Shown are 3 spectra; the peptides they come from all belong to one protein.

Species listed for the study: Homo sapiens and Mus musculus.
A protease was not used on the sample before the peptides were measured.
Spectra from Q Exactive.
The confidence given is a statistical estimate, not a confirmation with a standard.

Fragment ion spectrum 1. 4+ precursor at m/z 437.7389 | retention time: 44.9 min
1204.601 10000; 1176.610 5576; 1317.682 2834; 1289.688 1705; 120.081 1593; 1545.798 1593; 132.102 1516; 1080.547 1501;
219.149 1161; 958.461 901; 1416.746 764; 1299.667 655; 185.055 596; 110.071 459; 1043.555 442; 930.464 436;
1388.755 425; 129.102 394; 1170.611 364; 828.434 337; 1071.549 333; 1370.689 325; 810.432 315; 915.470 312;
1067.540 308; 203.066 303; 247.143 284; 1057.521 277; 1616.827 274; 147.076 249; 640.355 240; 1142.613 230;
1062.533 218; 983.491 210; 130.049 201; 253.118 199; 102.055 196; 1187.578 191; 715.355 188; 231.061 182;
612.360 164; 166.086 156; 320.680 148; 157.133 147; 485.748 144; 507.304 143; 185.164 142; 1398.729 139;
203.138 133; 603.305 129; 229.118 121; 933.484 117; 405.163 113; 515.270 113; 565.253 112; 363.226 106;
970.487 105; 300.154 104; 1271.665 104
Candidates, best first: {"FVKQHLC[Carbamidomethyl]GPHLVEAL": "99%"}
Peak annotations: {"132.102": "y_1", "203.138": "y_2", "247.143": "b_2", "640.355": "b_5", "320.680": "b_5^2", "970.487": "b_8", "485.748": "b_8^2", "1067.540": "b_9", "1204.601": "b_10", "1317.682": "b_11", "1416.746": "b_12", "1545.798": "b_13", "1616.827": "b_14", "1187.578": "b_10-NH3", "1299.667": "b_11-H2O", "1398.729": "b_12-H2O", "219.149": "a_2", "612.360": "a_5", "1176.610": "a_10", "1289.688": "a_11", "1388.755": "a_12", "229.118": "internal VE", "300.154": "internal VEA", "507.304": "internal KQHL", "102.055": "E immonium", "110.071": "H immonium", "120.081": "F immonium"}

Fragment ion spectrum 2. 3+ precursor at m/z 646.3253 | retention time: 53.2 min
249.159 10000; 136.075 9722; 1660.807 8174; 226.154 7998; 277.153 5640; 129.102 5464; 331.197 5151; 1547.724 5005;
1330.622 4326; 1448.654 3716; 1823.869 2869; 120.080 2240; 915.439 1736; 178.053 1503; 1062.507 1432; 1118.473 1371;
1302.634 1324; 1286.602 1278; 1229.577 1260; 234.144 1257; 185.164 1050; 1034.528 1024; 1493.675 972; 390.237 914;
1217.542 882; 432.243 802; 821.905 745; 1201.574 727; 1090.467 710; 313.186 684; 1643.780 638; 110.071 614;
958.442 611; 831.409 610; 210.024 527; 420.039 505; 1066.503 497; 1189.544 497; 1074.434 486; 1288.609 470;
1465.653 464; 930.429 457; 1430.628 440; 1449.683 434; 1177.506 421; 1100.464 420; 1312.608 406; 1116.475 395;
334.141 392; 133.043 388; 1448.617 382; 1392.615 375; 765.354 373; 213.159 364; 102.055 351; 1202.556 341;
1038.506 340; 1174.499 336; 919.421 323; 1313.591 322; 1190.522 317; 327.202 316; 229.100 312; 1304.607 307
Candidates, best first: {"LYLVC[Carbamidomethyl]GERGFFYTPKS": "99%"}
Peak annotations: {"234.144": "y_2", "331.197": "y_3", "432.243": "y_4", "1448.654": "y_12", "1547.724": "y_13", "1660.807": "y_14", "1823.869": "y_15", "277.153": "b_2", "390.237": "b_3", "313.186": "y_3-H2O", "765.354": "y_13-H2O^2", "1643.780": "y_14-NH3", "821.905": "y_14-H2O^2", "249.159": "a_2", "185.164": "internal LV-CO", "213.159": "internal LV", "226.154": "internal PK", "327.202": "internal TPK", "102.055": "E immonium", "120.080": "F immonium", "133.043": "C(cam) immonium", "136.075": "Y immonium"}

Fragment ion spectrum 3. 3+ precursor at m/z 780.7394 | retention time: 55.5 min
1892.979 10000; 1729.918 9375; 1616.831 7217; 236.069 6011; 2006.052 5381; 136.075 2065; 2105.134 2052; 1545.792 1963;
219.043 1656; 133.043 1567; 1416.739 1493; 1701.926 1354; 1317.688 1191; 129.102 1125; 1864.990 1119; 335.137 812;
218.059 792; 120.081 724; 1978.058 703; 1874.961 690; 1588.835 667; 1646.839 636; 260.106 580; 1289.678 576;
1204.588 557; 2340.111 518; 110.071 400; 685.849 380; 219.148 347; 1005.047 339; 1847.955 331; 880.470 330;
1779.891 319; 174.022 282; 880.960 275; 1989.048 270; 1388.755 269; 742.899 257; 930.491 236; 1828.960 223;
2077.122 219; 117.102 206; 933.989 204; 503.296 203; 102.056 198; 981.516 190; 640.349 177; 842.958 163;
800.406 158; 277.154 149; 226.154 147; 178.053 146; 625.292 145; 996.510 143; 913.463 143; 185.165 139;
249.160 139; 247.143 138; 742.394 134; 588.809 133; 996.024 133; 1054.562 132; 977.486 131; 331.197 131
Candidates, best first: {"FVKQHLC[Carbamidomethyl]GPHLVEALYLVC[Carbamidomethyl]G": "99%"}
Peak annotations: {"236.069": "y_2", "335.137": "y_3", "685.849": "y_12^2", "247.143": "b_2", "503.296": "b_4", "640.349": "b_5", "913.463": "b_7", "1204.588": "b_10", "1317.688": "b_11", "1416.739": "b_12", "1545.792": "b_13", "1616.831": "b_14", "1729.918": "b_15", "1892.979": "b_16", "2006.052": "b_17", "2105.134": "b_18", "218.059": "y_2-H2O", "800.406": "b_14-NH3^2", "1874.961": "b_16-H2O", "1989.048": "b_17-NH3", "219.148": "a_2", "1388.755": "a_12", "1588.835": "a_14", "1701.926": "a_15", "1864.990": "a_16", "1978.058": "a_17", "2077.122": "a_18", "249.160": "internal LY-CO", "260.106": "internal VC[Carbamidomethyl]", "277.154": "internal LY", "102.056": "E immonium", "110.071": "H immonium", "120.081": "F immonium", "133.043": "C(cam) immonium", "136.075": "Y immonium"}

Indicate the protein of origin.
Insulin-1 (Ins1, P01325, Mus musculus).

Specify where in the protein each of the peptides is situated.
FVKQHLCGPHLVEAL (25-39), FVKQHLCGPHLVEALYLVCG (25-44), LYLVCGERGFFYTPKS (39-54).

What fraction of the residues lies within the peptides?
The peptides include 30 of the 108 residues of the protein (28%).